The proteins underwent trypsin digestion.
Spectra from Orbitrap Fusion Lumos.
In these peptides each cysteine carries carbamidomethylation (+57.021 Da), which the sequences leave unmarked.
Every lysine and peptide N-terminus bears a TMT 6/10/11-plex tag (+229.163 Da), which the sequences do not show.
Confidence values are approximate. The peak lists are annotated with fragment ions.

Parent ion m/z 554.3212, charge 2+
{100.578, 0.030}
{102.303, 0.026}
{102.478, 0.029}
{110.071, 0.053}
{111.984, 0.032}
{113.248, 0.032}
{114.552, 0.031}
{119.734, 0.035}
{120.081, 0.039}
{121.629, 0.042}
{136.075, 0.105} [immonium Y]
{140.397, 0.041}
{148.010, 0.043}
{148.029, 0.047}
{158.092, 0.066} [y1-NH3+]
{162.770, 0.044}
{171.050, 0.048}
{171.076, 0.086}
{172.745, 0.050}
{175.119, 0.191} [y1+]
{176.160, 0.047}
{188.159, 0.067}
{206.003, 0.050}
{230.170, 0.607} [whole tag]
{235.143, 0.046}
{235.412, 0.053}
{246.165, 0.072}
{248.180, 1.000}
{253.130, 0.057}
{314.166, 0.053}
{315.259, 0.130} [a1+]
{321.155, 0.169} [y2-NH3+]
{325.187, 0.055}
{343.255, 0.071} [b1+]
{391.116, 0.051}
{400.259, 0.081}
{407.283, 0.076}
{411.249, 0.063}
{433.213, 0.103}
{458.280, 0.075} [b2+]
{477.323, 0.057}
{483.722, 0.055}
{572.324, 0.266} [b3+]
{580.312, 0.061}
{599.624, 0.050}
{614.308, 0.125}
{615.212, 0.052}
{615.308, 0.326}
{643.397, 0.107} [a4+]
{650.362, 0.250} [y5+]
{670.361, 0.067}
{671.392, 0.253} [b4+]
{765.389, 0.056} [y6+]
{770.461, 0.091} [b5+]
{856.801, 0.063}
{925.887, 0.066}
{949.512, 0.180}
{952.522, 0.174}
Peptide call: LDNVVYR [95%]
Modifications: only the fixed ones
Calculated mass: 1106.6287 Da
Precursor error: -0.8 ppm
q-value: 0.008
Neutral mass: 1106.628 Da
Stretches of unproven order: none